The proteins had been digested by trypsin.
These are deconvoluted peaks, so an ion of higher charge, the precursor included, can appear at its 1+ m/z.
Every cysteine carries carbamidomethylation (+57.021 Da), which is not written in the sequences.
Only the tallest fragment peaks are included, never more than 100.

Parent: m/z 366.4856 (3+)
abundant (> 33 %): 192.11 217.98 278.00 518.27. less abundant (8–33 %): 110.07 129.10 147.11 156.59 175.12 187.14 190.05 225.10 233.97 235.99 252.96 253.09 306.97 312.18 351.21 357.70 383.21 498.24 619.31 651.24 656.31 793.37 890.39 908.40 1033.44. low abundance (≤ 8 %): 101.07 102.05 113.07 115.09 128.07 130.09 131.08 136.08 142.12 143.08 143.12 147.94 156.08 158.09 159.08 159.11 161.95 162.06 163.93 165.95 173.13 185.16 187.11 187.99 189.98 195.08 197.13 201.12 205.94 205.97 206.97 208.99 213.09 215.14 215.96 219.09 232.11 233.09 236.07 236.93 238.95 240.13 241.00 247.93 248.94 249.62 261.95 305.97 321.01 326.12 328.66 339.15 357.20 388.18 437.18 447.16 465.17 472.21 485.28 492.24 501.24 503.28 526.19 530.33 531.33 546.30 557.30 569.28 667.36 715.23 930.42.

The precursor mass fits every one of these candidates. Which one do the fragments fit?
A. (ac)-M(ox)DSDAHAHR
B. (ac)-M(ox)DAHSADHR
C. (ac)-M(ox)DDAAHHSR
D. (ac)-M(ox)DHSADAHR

D, i.e. (ac)-M(ox)DHSADAHR.

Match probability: 0.99
Fragment ions: 110.07 -> H immonium | 156.59 -> y2^2+ | 158.09 -> y1-NH3 | 162.06 -> a1 | 175.12 -> y1 | 190.05 -> b1 | 192.11 -> y3^2+ | 249.62 -> y4^2+ | 312.18 -> y2 | 328.66 -> y6^2+ | 383.21 -> y3 | 388.18 -> y7-H2O^2+ | 465.17 -> b4-CH4SO | 498.24 -> y4 | 569.28 -> y5 | 651.24 -> b6-CH4SO | 656.31 -> y6 | 715.23 -> b6 | 793.37 -> y7 | 890.39 -> y8-H2O | 908.40 -> y8